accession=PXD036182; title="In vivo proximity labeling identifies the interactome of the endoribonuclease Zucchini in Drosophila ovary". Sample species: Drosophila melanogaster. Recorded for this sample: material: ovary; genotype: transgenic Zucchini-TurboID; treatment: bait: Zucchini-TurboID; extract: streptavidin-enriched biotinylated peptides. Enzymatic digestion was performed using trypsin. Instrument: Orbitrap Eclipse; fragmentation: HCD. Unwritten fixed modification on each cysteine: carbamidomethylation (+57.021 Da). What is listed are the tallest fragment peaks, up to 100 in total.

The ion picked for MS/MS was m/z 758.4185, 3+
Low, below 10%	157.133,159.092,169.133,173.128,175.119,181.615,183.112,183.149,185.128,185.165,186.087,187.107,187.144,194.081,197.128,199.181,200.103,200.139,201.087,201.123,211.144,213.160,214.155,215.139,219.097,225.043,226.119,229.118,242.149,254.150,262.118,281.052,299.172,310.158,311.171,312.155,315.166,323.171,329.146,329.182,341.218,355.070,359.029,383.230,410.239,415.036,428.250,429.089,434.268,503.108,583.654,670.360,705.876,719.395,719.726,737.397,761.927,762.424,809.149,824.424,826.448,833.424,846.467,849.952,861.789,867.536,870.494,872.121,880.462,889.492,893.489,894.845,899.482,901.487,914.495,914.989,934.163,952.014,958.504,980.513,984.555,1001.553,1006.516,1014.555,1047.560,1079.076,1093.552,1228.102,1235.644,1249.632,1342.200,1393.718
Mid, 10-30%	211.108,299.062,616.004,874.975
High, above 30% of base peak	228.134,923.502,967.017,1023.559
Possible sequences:
1) VQLSPPQLAYIVVTRSMNTR (prob. 0.90)
Elemental formula: C100H169N29O29S | Theoretical neutral mass: 2272.2362 Da | Error: -1.1 ppm | Bonds covered: 9 of 19 | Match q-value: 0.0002 | Taxon: Drosophila melanogaster | Precursor neutral mass: 2272.234 Da | Order taken from the database: V1-Q2, Y10-T19
Matched peaks: y1+ (175.119), y11++ (670.360), y12++ (705.876), y13++ (762.424), y14++ (826.448), y15++ (874.975), y16++ (923.502), y17++ (967.017), y18++ (1023.559), b2+ (228.134), b3+ (341.218), b4+ (428.250), y12-NH3+ (1393.718), y16-H2O++ (914.495), y16-NH3++ (914.989), y17-NH3++ (958.504), y18-H2O++ (1014.555), y19-NH3++ (1079.076), b2-NH3+ (211.108), b4-H2O+ (410.239), b8-NH3+ (846.467), a2+ (200.139), int(LA-CO) (157.133), int(LS-CO) (173.128), int(LS-H2O) (183.112), int(LA) (185.128), int(IV-CO) (185.165), int(LS) (201.123), int(IV) (213.160), int(QL-CO) (214.155), int(PQ) (226.119), int(QL) (242.149), int(QLS-H2O) (311.171), int(PPQ) (323.171), int(QLS) (329.182)